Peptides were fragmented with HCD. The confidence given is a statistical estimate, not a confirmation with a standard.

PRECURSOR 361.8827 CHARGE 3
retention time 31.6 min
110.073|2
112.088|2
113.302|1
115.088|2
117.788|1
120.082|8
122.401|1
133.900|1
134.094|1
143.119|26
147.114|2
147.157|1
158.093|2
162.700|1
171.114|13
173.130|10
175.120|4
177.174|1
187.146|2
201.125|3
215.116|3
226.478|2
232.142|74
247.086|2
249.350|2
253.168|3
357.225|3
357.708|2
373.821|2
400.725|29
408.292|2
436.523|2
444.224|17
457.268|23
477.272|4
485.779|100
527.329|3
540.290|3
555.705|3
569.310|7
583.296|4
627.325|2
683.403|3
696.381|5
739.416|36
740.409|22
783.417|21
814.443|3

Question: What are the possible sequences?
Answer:
1. LGISLRPDGR (confidence 0.99)

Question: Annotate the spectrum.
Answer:
  175.120 y1 +R
  232.142 y2 +G
  444.224 y4 +PD
  400.725 y7++ +SLR
  457.268 y8++ +I
  485.779 y9++ +G
  171.114 b2 +LG
  158.093 y1-NH3
  215.116 y2-NH3
  583.296 y5-NH3
  696.381 y6-NH3
  783.417 y7-NH3
  143.119 a2
  173.130 internal-IS-CO
  201.125 internal-IS
  357.225 internal-SLR
  112.088 immonium R-NH3

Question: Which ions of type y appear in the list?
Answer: y1, y2, y4, y7, y8 and y9.

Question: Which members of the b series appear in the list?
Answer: b2.

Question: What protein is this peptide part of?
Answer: Phenazine biosynthesis-like domain-containing protein (PBLD, P30039), residues 262 to 271.